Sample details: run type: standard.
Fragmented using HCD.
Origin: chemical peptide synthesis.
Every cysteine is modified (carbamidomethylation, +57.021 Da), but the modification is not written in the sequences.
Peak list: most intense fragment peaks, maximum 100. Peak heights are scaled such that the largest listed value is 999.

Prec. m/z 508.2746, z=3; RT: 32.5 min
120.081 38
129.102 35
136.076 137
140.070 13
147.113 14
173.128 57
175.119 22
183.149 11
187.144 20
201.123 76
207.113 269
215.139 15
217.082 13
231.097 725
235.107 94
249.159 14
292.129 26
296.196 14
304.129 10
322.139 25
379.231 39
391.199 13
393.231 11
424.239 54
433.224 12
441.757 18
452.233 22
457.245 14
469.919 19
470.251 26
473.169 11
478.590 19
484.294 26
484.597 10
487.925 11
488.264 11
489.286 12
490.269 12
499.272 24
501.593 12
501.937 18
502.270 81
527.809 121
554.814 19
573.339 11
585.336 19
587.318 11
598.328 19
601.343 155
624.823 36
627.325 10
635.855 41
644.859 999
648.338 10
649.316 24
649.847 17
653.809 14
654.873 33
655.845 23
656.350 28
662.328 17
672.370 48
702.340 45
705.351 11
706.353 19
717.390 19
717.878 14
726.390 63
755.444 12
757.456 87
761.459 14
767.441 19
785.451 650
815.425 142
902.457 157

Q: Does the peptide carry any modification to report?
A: Modifications to report: none.

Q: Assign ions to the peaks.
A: {"y(1) +R": 175.119, "y(8) 2+": 484.294, "y(9) 2+ +S": 527.809, "y(10) 2+ +F": 601.343, "y(11) 2+ +S": 644.859, "y(12) 2+ +Y": 726.390, "y(12) 3+": 484.597, "b(2) +AY": 235.107, "b(3) +S": 322.139, "y(11)-H2O 2+": 635.855, "y(12)-H2O 2+": 717.390, "y(12)-NH3 2+": 717.878, "b(3)-H2O": 304.129, "a(2)": 207.113, "p-H2O 3+": 502.270, "int(SL-CO)": 173.128, "int(SL)": 201.123, "Imm-F": 120.081, "Imm-Y": 136.076}

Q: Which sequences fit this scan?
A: AYSFSSSLRIHVR
Posterior probability: 99%